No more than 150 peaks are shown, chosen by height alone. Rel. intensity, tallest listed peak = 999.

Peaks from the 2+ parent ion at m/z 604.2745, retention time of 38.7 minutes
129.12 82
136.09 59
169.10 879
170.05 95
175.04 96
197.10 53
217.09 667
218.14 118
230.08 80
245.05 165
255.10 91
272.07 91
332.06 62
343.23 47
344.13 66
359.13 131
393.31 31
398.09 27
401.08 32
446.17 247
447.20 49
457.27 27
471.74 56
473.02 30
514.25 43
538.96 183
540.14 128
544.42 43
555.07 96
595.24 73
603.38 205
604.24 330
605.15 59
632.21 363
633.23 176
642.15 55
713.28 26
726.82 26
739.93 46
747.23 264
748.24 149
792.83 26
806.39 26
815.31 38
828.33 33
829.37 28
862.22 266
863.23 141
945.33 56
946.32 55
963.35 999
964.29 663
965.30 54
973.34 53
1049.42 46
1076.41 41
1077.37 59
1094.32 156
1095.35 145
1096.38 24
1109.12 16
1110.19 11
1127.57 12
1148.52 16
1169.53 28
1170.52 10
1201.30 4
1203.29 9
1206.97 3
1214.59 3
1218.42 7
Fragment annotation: y1 175.04; y2 272.07; y3 359.13; y4 446.17; y5 632.21; y6 747.23; y7 862.22; y8 963.35; y9 1094.32; b2 245.05; y2-NH3 255.10; y8-H2O 945.33; y9-H2O 1076.41; y9-NH3 1077.37; a2 217.09; precursor-H2O 2+ 595.24; y4 isotope 447.20; y5 isotope 633.23; y6 isotope 748.24; y7 isotope 863.23; y8 isotope 964.29
Peptide: LMTDDWSSPR
Conf.: 0.99
Other possibilities: none
Formula: C51H78N14O18S
Precursor mass error: +0.4 ppm
Intensity explained: 58%
Order not fixed by the main ion series: none

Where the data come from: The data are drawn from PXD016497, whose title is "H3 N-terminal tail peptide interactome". Taxonomy: Xenopus laevis. Sample conditions: material: egg extract; extract: biotinylated H3.3 N-terminal tail peptide pull-down, streptavidin beads. The proteins were cleaved with trypsin. The measurements used Orbitrap Fusion as the mass spectrometer and HCD for fragmentation. Fragment m/z values are accurate only to about 0.5.